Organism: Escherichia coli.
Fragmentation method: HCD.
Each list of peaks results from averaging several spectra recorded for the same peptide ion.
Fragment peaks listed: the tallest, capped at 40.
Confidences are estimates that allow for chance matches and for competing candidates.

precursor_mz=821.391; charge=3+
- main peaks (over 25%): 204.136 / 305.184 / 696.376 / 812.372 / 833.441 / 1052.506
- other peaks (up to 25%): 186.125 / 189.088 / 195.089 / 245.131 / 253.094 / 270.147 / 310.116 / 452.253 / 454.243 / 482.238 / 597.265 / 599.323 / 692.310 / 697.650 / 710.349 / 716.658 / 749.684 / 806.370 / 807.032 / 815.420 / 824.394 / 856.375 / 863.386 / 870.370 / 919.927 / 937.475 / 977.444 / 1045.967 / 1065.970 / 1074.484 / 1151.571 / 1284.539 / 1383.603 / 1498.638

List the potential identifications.
STVGHDLNLDVC[+57.0215]SKCHPFFTGK
How sure: 99%

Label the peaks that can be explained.
186.125 (y2-H2O), 189.088 (b2), 195.089 (int GH), 204.136 (y2), 245.131 (int PF), 253.094 (int HD), 270.147 (b3-H2O), 305.184 (y3), 310.116 (int GHD), 452.253 (y4), 454.243 (a5), 482.238 (b5), 597.265 (b6), 599.323 (y5), 696.376 (y6), 710.349 (b7), 824.394 (b8), 833.441 (y7), 937.475 (b9), 1052.506 (b10), 1151.571 (b11)